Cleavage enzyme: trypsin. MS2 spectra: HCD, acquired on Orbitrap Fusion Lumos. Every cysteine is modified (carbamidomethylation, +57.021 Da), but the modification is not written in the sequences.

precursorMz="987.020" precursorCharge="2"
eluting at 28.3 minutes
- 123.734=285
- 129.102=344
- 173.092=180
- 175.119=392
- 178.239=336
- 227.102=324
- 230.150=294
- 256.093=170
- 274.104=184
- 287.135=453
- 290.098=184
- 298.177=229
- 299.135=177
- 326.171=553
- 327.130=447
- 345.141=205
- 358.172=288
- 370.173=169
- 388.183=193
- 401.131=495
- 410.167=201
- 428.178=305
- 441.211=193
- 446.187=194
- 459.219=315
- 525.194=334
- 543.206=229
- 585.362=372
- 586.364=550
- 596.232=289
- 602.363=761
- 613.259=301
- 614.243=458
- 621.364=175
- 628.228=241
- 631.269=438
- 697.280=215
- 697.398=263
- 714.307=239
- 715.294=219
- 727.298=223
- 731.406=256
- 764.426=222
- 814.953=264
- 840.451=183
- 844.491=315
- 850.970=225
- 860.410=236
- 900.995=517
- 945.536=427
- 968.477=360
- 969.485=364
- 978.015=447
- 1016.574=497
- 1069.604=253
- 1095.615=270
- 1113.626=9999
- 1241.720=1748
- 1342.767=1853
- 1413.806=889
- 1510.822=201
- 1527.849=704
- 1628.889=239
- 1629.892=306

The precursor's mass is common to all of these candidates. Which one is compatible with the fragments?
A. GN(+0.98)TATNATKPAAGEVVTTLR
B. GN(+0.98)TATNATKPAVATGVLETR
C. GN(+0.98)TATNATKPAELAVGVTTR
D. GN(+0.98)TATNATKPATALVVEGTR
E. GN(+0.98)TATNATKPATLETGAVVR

Candidate E.

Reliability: 0.98
Labelled peaks:
| m/z | ion |
|---|---|
| 173.092 | int(TA) |
| 175.119 | y1 |
| 230.150 | int(TK) |
| 256.093 | b3-18 |
| 274.104 | b3 |
| 287.135 | int(ATN) |
| 327.130 | b4-18 |
| 345.141 | b4 |
| 358.172 | int(ATNA) |
| 388.183 | int(TATN) |
| 428.178 | b5-18 |
| 446.187 | b5 |
| 543.206 | b6-17 |
| 602.363 | y6 |
| 613.259 | b7-18 |
| 614.243 | b7-17 |
| 621.364 | y12^2+ |
| 631.269 | b7 |
| 714.307 | b8-18 |
| 715.294 | b8-17 |
| 731.406 | y7 |
| 764.426 | y15^2+ |
| 814.953 | y16^2+ |
| 844.491 | y8 |
| 860.410 | b9 |
| 900.995 | y18^2+ |
| 945.536 | y9 |
| 978.015 | prec-18^2+ |
| 1016.574 | y10 |
| 1095.615 | y11-18 |
| 1113.626 | y11 |
| 1241.720 | y12 |
| 1342.767 | y13 |
| 1413.806 | y14 |
| 1510.822 | y15-17 |
| 1527.849 | y15 |
| 1628.889 | y16 |
| 1629.892 | y16 isotope |